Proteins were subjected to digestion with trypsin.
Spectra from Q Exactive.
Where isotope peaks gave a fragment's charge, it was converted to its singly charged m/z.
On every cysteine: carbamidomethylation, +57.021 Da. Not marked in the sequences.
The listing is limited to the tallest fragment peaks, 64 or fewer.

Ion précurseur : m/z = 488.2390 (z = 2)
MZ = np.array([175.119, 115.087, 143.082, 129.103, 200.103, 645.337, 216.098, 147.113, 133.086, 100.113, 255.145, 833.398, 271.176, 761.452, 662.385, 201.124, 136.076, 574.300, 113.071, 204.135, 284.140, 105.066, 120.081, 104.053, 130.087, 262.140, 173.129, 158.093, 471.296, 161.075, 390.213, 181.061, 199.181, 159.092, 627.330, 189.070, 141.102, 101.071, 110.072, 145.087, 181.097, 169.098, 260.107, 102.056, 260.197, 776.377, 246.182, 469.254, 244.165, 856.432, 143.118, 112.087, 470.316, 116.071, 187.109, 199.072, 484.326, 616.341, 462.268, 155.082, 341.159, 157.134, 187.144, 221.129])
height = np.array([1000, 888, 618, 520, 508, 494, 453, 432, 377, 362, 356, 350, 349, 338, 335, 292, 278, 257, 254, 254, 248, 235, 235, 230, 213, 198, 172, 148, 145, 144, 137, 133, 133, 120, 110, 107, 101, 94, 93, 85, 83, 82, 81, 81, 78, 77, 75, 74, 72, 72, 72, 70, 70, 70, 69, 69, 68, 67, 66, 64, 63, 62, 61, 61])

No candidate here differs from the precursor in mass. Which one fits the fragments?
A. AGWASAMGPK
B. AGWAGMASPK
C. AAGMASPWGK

AAGMASPWGK, labeled C. Matching the b and y ions to the spectrum gives 2 for A, 2 for B and 9 for C.

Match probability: 99%
Peak annotations: 115.087 (a(2)), 143.082 (b(2)), 129.103 (y(1)-H2O), 200.103 (b(3)), 645.337 (y(6)), 147.113 (y(1)), 833.398 (y(8)), 574.300 (y(5)), 204.135 (y(2)), 104.053 (M immonium), 130.087 (y(1)-NH3), 390.213 (y(3)), 159.092 (W immonium), 627.330 (y(6)-H2O), 260.107 (AGM internal), 776.377 (y(7)), 469.254 (y(4)-H2O), 187.109 (y(2)-NH3), 341.159 (PWG internal)